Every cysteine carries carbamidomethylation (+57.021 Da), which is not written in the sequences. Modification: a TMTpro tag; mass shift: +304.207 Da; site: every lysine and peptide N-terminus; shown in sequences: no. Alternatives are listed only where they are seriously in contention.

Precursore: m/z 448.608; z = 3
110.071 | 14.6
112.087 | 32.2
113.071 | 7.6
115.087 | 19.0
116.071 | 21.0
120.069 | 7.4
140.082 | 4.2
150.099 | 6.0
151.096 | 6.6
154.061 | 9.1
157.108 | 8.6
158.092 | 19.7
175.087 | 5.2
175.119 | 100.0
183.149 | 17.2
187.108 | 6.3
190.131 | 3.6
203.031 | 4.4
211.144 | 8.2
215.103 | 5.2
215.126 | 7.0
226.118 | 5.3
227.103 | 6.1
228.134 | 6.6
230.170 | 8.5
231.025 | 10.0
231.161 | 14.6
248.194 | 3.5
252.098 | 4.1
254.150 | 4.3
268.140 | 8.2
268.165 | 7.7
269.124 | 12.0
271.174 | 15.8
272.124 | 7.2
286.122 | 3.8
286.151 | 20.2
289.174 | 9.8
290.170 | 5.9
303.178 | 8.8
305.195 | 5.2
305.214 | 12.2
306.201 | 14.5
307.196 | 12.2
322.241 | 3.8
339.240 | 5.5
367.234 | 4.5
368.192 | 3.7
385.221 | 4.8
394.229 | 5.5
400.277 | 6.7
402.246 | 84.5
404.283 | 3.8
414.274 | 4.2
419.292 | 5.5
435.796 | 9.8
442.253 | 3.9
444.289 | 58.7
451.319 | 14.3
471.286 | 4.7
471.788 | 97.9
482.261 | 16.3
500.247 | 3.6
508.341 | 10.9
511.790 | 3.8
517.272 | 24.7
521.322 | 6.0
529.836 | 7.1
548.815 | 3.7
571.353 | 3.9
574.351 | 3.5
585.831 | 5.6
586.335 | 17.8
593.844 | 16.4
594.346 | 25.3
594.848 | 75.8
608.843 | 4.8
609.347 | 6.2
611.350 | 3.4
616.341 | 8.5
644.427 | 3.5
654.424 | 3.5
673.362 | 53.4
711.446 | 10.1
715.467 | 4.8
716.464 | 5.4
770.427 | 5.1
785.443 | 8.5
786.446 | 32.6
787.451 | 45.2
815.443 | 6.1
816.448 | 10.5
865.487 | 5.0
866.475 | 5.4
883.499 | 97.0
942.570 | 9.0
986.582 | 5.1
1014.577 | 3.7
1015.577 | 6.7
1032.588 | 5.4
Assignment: RPLGVDVQR
Reliability: 0.99
Other candidates: none close
Mods: only the fixed ones
Molecular formula: C52[13C]7H103N17[15N]2O16
Explained intensity: 54%
Bond coverage: 8 of 8
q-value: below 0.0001
Protein: Serine/threonine-protein kinase MRCK beta (CDC42BPB, Q9Y5S2)
Position in protein: 1084-1092
Taxon: Homo sapiens
Observed mass: 1342.802 Da
Fragment annotation: imm R-17 at 112.087, y1-18 at 157.108, y1-17 at 158.092, y1 at 175.119, int(PL-28) at 183.149, int(VD-28) at 187.108, int(PL) at 211.144, int(VD) at 215.103, int(VQ) at 228.134, b1^2 at 231.161, int(PLG) at 268.165, b2-17^2 at 271.174, int(GVD) at 272.124, y2-17 at 286.151, y2 at 303.178, whole tag at 305.214, int(PLGV) at 367.234, y3-17 at 385.221, y3 at 402.246, b5^2 at 414.274, y8^2 at 442.253, b6^2 at 471.788, int(PLGVD) at 482.261, y4-17 at 500.247, y4 at 517.272, b7^2 at 521.322, y5 at 616.341, b3-17 at 654.424, y6 at 673.362, b4-17 at 711.446, y7 at 786.446, y8-18 at 865.487, y8-17 at 866.475, y8 at 883.499, b6 at 942.570

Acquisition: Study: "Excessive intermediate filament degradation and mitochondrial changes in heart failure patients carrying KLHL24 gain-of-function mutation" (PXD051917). Derived from Homo sapiens. The proteins were cleaved with trypsin. Instrument used: Orbitrap Exploris 480. Fragmentation used: HCD.